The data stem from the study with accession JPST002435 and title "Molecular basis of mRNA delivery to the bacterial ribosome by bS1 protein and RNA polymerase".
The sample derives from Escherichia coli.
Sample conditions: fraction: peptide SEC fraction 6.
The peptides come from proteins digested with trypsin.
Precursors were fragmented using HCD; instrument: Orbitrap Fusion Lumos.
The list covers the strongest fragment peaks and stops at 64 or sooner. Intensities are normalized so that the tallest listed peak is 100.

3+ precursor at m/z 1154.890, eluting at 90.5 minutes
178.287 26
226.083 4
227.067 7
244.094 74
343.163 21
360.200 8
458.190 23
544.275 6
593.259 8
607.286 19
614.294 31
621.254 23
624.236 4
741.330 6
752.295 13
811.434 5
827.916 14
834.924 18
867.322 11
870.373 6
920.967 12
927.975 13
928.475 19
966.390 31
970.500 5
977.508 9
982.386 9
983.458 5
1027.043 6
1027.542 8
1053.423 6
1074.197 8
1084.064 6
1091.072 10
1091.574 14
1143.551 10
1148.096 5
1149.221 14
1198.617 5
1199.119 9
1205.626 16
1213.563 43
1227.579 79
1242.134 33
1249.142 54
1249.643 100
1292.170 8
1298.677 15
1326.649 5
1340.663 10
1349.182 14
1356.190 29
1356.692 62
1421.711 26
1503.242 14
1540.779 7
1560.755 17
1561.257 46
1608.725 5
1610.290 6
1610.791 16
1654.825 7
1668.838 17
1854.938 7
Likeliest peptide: no confident match